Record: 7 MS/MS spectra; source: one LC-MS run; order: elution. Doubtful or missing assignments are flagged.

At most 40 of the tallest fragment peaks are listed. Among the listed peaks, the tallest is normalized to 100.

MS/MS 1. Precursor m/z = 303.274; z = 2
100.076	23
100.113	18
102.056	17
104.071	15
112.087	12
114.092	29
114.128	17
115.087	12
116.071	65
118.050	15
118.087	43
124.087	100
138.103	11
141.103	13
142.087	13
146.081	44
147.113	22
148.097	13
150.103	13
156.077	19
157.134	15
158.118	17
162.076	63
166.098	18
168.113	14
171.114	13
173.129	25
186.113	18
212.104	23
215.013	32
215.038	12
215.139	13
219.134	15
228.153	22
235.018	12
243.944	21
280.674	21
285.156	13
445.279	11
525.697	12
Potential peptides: not identified

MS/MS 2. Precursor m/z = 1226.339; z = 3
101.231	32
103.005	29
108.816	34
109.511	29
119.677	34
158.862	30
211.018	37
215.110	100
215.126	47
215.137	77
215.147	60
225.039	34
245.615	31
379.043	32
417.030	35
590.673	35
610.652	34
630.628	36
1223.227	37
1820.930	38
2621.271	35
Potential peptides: unidentified

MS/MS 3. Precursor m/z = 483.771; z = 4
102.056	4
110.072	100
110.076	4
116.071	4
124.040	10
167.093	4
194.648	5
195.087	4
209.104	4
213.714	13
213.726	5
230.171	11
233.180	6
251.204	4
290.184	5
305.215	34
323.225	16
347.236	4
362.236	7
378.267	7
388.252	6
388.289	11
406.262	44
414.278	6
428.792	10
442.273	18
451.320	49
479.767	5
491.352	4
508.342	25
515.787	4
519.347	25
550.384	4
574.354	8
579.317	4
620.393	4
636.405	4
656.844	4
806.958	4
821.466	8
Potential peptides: no peptide assigned

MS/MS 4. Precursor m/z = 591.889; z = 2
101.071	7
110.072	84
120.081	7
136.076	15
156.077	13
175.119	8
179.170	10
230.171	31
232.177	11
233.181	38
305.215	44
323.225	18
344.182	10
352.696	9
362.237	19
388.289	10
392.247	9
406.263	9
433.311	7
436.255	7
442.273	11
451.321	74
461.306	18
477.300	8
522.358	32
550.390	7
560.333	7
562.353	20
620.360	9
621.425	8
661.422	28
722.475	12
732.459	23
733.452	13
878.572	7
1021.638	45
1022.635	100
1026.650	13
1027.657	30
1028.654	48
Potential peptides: not identified

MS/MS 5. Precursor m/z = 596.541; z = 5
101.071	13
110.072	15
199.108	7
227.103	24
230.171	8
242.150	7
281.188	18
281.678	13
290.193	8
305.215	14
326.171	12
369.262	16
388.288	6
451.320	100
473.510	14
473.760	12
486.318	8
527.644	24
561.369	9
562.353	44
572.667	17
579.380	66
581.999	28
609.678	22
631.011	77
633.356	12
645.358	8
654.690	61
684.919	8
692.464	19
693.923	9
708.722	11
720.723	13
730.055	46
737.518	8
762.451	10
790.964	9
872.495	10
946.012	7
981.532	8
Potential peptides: {"[TMTpro]-K[TMTpro]PHASVGTHGYM[Oxidation]APEVLQK[TMTpro]": 0.98}
Calculated mass: 2977.6629 Da
Matched intensity: 83%
Peak assignments: {"451.320": "y1", "631.011": "b12^3", "579.380": "y2", "654.690": "b13^3", "730.055": "b15^3", "562.353": "y2-17", "581.999": "b11^3", "227.103": "PE internal", "527.644": "b10^3", "692.464": "y3", "369.262": "b1^2", "110.072": "immonium H", "305.215": "intact tag", "281.678": "y2-17^2", "101.071": "immonium Q", "326.171": "PEV internal", "872.495": "b11^2", "762.451": "b9^2", "693.923": "b8^2", "790.964": "b10^2", "561.369": "y2-18", "486.318": "b3^2", "981.532": "b13^2", "684.919": "b8-18^2", "290.193": "y2^2", "737.518": "b1", "199.108": "PE-28 internal", "946.012": "b12^2", "242.150": "LQ internal"}

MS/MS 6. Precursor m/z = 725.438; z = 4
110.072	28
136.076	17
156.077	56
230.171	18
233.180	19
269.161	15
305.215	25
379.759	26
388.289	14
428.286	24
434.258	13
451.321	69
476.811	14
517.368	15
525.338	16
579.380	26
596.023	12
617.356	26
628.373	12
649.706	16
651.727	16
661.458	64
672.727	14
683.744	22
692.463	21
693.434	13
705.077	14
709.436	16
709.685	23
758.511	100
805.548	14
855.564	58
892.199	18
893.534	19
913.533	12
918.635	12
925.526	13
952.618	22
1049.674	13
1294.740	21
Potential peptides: {"[TMTpro]-EIM[Oxidation]ERPPPFK[TMTpro]PPPPPIK[TMTpro]": 0.90}
Calculated mass: 2897.7023 Da
Matched intensity: 56%
Peak assignments: {"758.511": "y4", "451.321": "y1", "661.458": "y3", "855.564": "y5", "617.356": "b10^3", "379.759": "y4^2", "305.215": "intact tag", "428.286": "y5^2", "709.685": "parent-64^4+i", "952.618": "y6", "525.338": "y7^2", "709.436": "parent-64^4", "649.706": "b11^3", "476.811": "y6^2", "925.526": "b10^2", "1049.674": "y7", "434.258": "b1"}

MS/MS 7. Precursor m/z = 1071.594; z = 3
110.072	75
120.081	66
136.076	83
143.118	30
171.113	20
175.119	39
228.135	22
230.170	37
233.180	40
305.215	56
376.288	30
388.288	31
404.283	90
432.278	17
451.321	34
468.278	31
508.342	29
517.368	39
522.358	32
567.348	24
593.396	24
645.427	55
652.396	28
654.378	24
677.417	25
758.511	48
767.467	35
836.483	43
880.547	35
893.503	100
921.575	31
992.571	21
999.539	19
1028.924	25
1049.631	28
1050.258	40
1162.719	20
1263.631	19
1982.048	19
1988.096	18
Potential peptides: none found

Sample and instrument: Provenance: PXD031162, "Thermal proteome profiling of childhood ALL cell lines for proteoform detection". Sample organism: Homo sapiens. Recorded for this sample: material: cells; health: childhood B cell precursor acute lymphoblastic leukemia; extract: soluble protein after heat treatment; fraction: 55. enzyme=trypsin. Mass spectrometer: Q Exactive HF. Fragmentation method: HCD.